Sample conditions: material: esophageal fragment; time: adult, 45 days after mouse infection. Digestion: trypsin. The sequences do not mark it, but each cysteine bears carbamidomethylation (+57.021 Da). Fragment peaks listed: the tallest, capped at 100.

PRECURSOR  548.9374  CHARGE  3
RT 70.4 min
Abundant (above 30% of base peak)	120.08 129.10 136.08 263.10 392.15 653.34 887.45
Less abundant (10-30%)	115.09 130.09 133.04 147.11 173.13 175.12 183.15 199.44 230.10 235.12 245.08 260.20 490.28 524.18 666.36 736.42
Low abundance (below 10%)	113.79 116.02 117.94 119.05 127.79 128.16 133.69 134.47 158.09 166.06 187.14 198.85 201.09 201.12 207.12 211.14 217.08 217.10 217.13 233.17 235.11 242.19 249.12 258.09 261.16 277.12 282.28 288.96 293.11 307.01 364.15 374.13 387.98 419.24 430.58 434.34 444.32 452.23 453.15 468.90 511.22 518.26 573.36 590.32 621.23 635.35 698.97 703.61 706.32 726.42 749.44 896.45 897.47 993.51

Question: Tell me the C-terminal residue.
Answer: K, lysine.

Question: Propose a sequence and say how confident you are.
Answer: FDEFLPCYEAILK (prob. 99%)

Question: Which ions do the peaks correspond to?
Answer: F immonium at 120.08, Y immonium at 136.08, b3 at 392.15, y1-18 at 129.10, b2 at 263.10, y1 at 147.11, LP-28 internal at 183.15, CYEA internal at 524.18, DE internal at 245.08, C(cam) immonium at 133.04, y2 at 260.20, y1-17 at 130.09, y6 at 736.42, PC-28 internal at 230.10, a3 at 364.15, y4 at 444.32, y5 at 573.36, y8 at 993.51, PCYEA internal at 621.23, a2 at 235.11, FL-28 internal at 233.17, EF-28 internal at 249.12, PC internal at 258.09, YE internal at 293.11, FL internal at 261.16, CYE internal at 453.15, y3(2+) at 187.14, DE-28 internal at 217.08, b3-18 at 374.13, EF internal at 277.12, LP internal at 211.14, y2-18 at 242.19, EA internal at 201.09

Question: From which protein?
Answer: Myosin light chain (Q9Y1U7), residues 66 to 78; number of other genes with the same peptide: 1.